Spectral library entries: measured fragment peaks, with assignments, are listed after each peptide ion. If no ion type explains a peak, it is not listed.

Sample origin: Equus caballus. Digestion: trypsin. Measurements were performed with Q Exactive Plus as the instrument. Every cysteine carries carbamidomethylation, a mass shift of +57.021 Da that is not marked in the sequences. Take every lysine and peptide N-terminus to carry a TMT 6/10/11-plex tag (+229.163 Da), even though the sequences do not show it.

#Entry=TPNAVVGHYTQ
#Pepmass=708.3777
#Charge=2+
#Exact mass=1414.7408
Peak m/z	Int.	ion
110.0714	100	Imm-H
136.0754	14	Imm-Y
147.0761	13	y1+
167.0925	18	int GH-CO
195.0877	10	int GH
230.1696	90	intact tag
248.1229	5	y2+
273.1334	5	int HY-CO
283.1385	5	int PNA
301.1287	8	int HY
303.2213	5	a1+
331.2168	20	b1+
400.2722	5	a2+
503.2852	16	b8++
584.8147	7	b9++
585.3502	5	a4+
613.3496	24	b4+
626.3409	5	b10-H2O++
635.3345	4	b10++
699.3706	6	precursor-H2O++
712.4167	28	b5+
811.4857	17	b6+
868.5072	42	b7+
Estimated probability: 0.99

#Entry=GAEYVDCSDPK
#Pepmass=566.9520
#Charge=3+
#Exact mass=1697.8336
Peak m/z	Int.	ion
133.0432	16	Imm-C(cam)
136.0755	26	Imm-Y
230.1700	100	intact tag
237.1679	13	y2++
287.1920	6	b1+
376.2751	50	y1+
459.2737	6	a3+
473.3289	74	y2+
487.2701	34	b3+
622.3372	9	a4+
650.3348	40	b4+
749.4046	8	b5+
864.4288	12	b6+
Estimated probability: 0.99